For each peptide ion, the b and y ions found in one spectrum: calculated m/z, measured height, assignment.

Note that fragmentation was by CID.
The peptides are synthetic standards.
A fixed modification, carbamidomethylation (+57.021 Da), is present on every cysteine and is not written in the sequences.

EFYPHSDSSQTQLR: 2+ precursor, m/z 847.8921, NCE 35
277.118:1% [b2]
288.203:1% [y2]
410.220:1% [y7 2+]
416.262:2% [y3]
440.182:1% [b3]
482.196:1% [b8 2+]
511.249:1% [y9 2+]
517.309:4% [y4]
525.712:1% [b9 2+]
537.234:1% [b4]
579.779:21% [y10 2+]
589.741:1% [b10 2+]
628.305:100% [y11 2+]
640.265:1% [b11 2+]
645.368:2% [y5]
674.293:4% [b5]
704.294:1% [b12 2+]
709.837:21% [y12 2+]
732.400:5% [y6]
761.325:3% [b6]
783.371:9% [y13 2+]
819.432:15% [y7]
876.352:3% [b7]
934.459:11% [y8]
963.384:1% [b8]
1021.491:29% [y9]
1050.416:1% [b9]
1158.550:7% [y10]
1178.475:2% [b10]
1255.603:24% [y11]
1279.523:1% [b11]
1407.581:1% [b12]
1418.666:1% [y12]
1520.665:2% [b13]

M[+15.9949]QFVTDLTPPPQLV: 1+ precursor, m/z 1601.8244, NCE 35
456.282:2% [y4]
522.238:1% [b4]
553.334:11% [y5]
650.387:100% [y6]
738.313:1% [b6]
751.435:8% [y7]
851.397:2% [b7]
864.519:1% [y8]
952.444:3% [b8]
979.546:1% [y9]
1049.497:1% [b9]
1080.594:1% [y10]
1243.603:1% [b11]
1326.730:1% [y12]
1484.745:1% [b13]

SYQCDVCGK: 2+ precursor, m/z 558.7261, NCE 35
204.134:8% [y2]
232.120:1% [y4 2+]
251.103:16% [b2]
364.165:28% [y3]
369.649:1% [y6 2+]
379.161:8% [b3]
433.678:100% [y7 2+]
463.233:10% [y4]
515.210:8% [y8 2+]
539.192:7% [b4]
578.260:15% [y5]
654.219:5% [b5]
738.291:62% [y6]
753.287:11% [b6]
866.349:56% [y7]
913.318:13% [b7]
970.339:3% [b8]
1029.413:1% [y8]

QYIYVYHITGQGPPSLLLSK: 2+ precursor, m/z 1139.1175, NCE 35
347.229:5% [y3]
405.213:5% [b3]
460.313:8% [y4]
520.311:1% [y10 2+]
548.822:1% [y11 2+]
568.277:3% [b4]
573.397:5% [y5]
619.814:1% [b10 2+]
660.429:4% [y6]
667.345:5% [b5]
712.354:1% [b12 2+]
724.417:6% [y14 2+]
757.482:6% [y7]
760.880:1% [b13 2+]
805.949:14% [y15 2+]
830.408:4% [b6]
854.535:53% [y8]
855.483:17% [y16 2+]
909.465:3% [b16 2+]
911.556:73% [y9]
937.015:21% [y17 2+]
966.007:7% [b17 2+]
967.467:18% [b7]
993.557:15% [y18 2+]
1022.549:17% [b18 2+]
1039.615:9% [y10]
1066.065:3% [b19 2+]
1075.088:5% [y19 2+]
1080.551:34% [b8]
1096.636:47% [y11]
1181.599:16% [b9]
1197.684:100% [y12]
1238.620:7% [b10]
1310.768:41% [y13]
1366.679:29% [b11]
1423.700:20% [b12]
1447.827:65% [y14]
1520.753:2% [b13]
1610.890:53% [y15]
1617.806:1% [b14]
1704.838:2% [b15]
1709.958:9% [y16]
1817.922:5% [b16]
1873.022:4% [y17]
1931.006:8% [b17]
1986.106:1% [y18]

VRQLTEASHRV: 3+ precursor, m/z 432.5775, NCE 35
137.597:1% [y2 2+]
192.621:1% [b3 2+]
206.127:16% [y3 2+]
249.643:17% [y4 2+]
256.177:5% [b2]
274.187:10% [y2]
285.161:56% [y5 2+]
299.687:16% [b5 2+]
349.683:11% [y6 2+]
364.208:12% [b6 2+]
384.235:10% [b3]
399.727:100% [b7 2+]
400.206:100% [y7 2+]
411.246:64% [y3]
443.243:17% [b8 2+]
497.319:25% [b4]
498.278:88% [y4]
511.773:3% [b9 2+]
520.778:1% [y9 2+]
569.315:46% [y5]
589.823:10% [b10 2+]
598.367:36% [b5]
598.828:36% [y10 2+]
698.358:20% [y6]
727.410:45% [b6]
798.447:10% [b7]
799.406:7% [y7]
885.479:4% [b8]
912.490:1% [y8]
1022.538:1% [b9]

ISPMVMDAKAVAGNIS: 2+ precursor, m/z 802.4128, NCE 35
298.176:1% [b3]
333.177:1% [y3]
380.222:1% [y8 2+]
390.198:5% [y4]
429.217:2% [b4]
461.235:11% [y5]
473.254:1% [y10 2+]
487.246:1% [b9 2+]
528.285:11% [b5]
560.304:3% [y6]
572.299:1% [b11 2+]
588.308:1% [y12 2+]
607.817:1% [b12 2+]
631.341:4% [y7]
636.328:7% [b13 2+]
659.326:9% [b6]
693.349:50% [b14 2+]
702.355:76% [y14 2+]
745.871:4% [y15 2+]
749.891:100% [b15 2+]
759.436:8% [y8]
774.352:21% [b7]
830.473:8% [y9]
845.390:8% [b8]
945.500:10% [y10]
973.485:6% [b9]
1044.522:7% [b10]
1076.541:19% [y11]
1143.590:40% [b11]
1175.609:5% [y12]
1214.627:20% [b12]
1271.649:4% [b13]
1306.649:1% [y13]
1385.692:5% [b14]
1403.702:2% [y14]

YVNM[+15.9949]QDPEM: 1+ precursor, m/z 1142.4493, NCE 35
376.154:4% [y3]
377.182:3% [b3]
491.181:2% [y4]
524.217:6% [b4]
619.239:7% [y5]
652.276:14% [b5]
766.275:5% [y6]
767.303:100% [b6]
864.356:2% [b7]
880.318:28% [y7]
979.386:1% [y8]
993.398:35% [b8]

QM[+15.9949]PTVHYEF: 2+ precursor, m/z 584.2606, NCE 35
166.086:8% [y1]
276.101:20% [b2]
295.129:5% [y2]
298.129:1% [y4 2+]
347.663:1% [y5 2+]
355.668:4% [b6 2+]
373.154:2% [b3]
437.200:23% [b7 2+]
446.714:98% [y7 2+]
458.192:14% [y3]
474.202:2% [b4]
501.721:69% [b8 2+]
573.270:7% [b5]
595.251:32% [y4]
694.320:15% [y5]
710.329:11% [b6]
795.367:3% [y6]
873.392:9% [b7]
892.420:100% [y7]
1002.435:3% [b8]
1039.455:1% [y8]

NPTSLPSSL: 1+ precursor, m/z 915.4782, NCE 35
306.166:2% [y3]
313.151:8% [b3]
400.183:12% [b4]
403.219:100% [y4]
513.267:90% [b5]
516.303:43% [y5]
603.335:14% [y6]
610.320:7% [b6]
697.352:11% [b7]
704.383:14% [y7]
784.384:36% [b8]
801.435:54% [y8]

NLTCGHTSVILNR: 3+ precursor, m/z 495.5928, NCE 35
175.119:1% [y1]
228.134:8% [b2]
258.169:1% [y4 2+]
289.162:1% [y2]
307.703:1% [y5 2+]
329.182:1% [b3]
342.150:1% [b6 2+]
351.219:1% [y6 2+]
392.674:1% [b7 2+]
402.246:4% [y3]
436.190:1% [b8 2+]
470.272:1% [y8 2+]
485.724:2% [b9 2+]
489.213:1% [b4]
515.330:4% [y4]
542.266:1% [b10 2+]
546.234:1% [b5]
578.798:14% [y10 2+]
614.398:2% [y5]
629.322:100% [y11 2+]
655.830:1% [b12 2+]
685.864:1% [y12 2+]
701.430:1% [y6]
802.478:1% [y7]
871.373:1% [b8]
939.537:1% [y8]
970.441:1% [b9]
996.559:1% [y9]

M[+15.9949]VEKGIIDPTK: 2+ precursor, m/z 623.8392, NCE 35
247.111:5% [b2]
248.160:7% [y2]
281.139:1% [b5 2+]
287.166:1% [y5 2+]
343.708:1% [y6 2+]
345.213:100% [y3]
372.219:1% [y7 2+]
376.154:13% [b3]
394.223:1% [b7 2+]
436.266:2% [y8 2+]
460.240:10% [y4]
500.787:3% [y9 2+]
504.249:3% [b4]
550.322:2% [y10 2+]
550.786:2% [b10 2+]
561.270:2% [b5]
573.324:8% [y5]
674.354:7% [b6]
686.408:3% [y6]
743.430:31% [y7]
787.438:8% [b7]
871.525:15% [y8]
902.465:95% [b8]
999.518:1% [b9]
1000.567:12% [y9]
1099.636:1% [y10]
1100.566:4% [b10]

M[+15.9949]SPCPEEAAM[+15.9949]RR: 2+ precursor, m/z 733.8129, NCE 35
235.075:5% [b2]
375.190:4% [y6 2+]
439.711:10% [y7 2+]
478.255:11% [y3]
488.237:32% [y8 2+]
492.158:24% [b4]
549.293:9% [y4]
589.211:3% [b5]
616.779:100% [y10 2+]
620.330:94% [y5]
660.295:73% [y11 2+]
718.253:64% [b6]
749.372:40% [y6]
847.296:32% [b7]
918.333:9% [b8]
975.468:16% [y8]
989.370:5% [b9]
1136.406:11% [b10]
1232.551:4% [y10]
1292.507:36% [b11]

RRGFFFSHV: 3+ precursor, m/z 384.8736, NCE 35
118.086:3% [y1]
128.076:1% [y2 2+]
157.108:1% [b2 2+]
245.126:1% [y4 2+]
255.145:3% [y2]
259.153:1% [b4 2+]
313.210:2% [b2]
318.661:2% [y5 2+]
342.177:3% [y3]
370.231:4% [b3]
392.195:4% [y6 2+]
406.222:9% [b6 2+]
420.706:1% [y7 2+]
449.738:36% [b7 2+]
489.246:3% [y4]
517.299:1% [b4]
518.267:100% [b8 2+]
636.314:1% [y5]
664.368:1% [b5]
783.382:1% [y6]
811.436:1% [b6]
840.404:1% [y7]
898.468:1% [b7]

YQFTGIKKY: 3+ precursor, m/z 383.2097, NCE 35
182.081:3% [y1]
219.639:1% [y3 2+]
276.181:1% [y4 2+]
292.129:15% [b2]
304.692:1% [y5 2+]
310.176:1% [y2]
355.216:3% [y6 2+]
419.727:4% [b7 2+]
428.750:100% [y7 2+]
438.271:1% [y3]
439.198:1% [b3]
492.779:37% [y8 2+]
540.245:1% [b4]
551.355:1% [y4]
597.267:1% [b5]
608.377:2% [y5]
709.424:1% [y6]
710.351:1% [b6]
838.446:1% [b7]
856.493:1% [y7]